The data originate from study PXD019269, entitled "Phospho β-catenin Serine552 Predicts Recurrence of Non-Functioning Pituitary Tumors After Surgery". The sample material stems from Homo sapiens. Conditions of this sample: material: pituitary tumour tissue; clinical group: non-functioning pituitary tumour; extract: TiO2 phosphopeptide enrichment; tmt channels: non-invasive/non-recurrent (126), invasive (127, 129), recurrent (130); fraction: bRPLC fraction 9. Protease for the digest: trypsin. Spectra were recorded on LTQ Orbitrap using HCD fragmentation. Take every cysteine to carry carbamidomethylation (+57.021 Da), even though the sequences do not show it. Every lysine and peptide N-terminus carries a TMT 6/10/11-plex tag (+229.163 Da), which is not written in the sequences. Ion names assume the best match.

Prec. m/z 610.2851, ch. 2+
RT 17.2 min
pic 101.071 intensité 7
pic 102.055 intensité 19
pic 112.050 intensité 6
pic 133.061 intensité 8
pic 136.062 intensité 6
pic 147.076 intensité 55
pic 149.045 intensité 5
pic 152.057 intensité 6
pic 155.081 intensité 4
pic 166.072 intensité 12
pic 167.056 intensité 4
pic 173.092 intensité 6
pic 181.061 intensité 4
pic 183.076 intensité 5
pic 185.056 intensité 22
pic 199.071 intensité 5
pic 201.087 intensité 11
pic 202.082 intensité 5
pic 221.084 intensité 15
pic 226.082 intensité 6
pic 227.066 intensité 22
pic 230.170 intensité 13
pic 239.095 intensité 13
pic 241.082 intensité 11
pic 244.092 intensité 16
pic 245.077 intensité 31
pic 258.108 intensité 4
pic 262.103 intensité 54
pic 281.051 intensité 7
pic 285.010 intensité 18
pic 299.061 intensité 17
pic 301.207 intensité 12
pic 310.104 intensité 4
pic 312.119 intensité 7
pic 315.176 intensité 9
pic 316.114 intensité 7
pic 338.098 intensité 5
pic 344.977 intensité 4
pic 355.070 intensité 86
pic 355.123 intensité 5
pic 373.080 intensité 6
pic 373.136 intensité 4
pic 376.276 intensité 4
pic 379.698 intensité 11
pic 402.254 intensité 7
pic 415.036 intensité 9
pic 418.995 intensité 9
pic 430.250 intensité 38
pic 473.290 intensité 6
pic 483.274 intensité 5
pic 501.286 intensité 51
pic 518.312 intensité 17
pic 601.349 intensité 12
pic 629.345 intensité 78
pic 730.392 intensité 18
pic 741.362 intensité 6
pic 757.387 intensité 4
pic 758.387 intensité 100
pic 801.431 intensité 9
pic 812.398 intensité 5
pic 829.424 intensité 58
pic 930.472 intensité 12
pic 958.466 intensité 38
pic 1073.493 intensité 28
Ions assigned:
  147.076 y1 +Q
  262.103 y2 +D
  301.207 b1 +A
  430.250 b2 +E
  501.286 b3 +A
  629.345 b4 +Q
  758.387 b5 +E
  829.424 b6 +A
  958.466 b7 +E
  1073.493 b8 +D
  244.092 y2-H2O
  245.077 y2-NH3
  373.136 y3-H2O
  483.274 b3-H2O
  741.362 b5-NH3
  812.398 b6-NH3
  402.254 a2
  473.290 a3
  601.349 a4
  730.392 a5
  801.431 a6
  930.472 a7
  173.092 internal EA-CO
  183.076 internal EA-H2O
  201.087 internal EA
  258.108 internal QE
  316.114 internal AED
  101.071 immonium Q
  102.055 immonium E
  230.170 cleaved tag
First choice: AEAQEAEDQ [firm, 99%]
Chemical formula: C46[13C]4H79N12[15N]O22
Precursor error: -0.9 ppm
Bonds covered: 8 of 8
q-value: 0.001
Protein match: ProSAAS (PCSK1N, Q9UHG2)
Position in protein: 93-101
Taxon: Homo sapiens
Peptide ends: one end was not made by the enzyme